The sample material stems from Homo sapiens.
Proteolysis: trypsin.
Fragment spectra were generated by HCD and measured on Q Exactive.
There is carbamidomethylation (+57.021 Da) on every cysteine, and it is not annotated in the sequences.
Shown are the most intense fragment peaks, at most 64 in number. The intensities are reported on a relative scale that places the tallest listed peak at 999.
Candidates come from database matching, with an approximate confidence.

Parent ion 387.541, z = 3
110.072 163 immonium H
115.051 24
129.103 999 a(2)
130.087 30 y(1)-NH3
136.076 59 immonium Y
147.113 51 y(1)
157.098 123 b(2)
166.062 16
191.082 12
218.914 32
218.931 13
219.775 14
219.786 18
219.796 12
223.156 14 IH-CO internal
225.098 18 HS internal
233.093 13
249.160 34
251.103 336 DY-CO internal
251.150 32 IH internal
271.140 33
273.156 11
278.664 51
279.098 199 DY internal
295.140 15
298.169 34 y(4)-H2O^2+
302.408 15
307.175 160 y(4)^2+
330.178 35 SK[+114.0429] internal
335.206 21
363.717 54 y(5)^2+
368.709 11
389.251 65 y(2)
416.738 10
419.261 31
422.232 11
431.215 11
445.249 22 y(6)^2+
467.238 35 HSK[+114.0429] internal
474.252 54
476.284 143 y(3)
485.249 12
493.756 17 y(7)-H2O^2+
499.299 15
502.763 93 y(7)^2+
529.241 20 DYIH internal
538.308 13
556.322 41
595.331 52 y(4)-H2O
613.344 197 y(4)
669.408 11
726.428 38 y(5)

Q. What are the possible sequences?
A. GVDYIHSK[+114.0429]K (prob. 99%)

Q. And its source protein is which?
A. Interferon-induced, double-stranded RNA-activated protein kinase (EIF2AK2, P19525), residues 401 to 409.

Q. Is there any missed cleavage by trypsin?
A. No, none.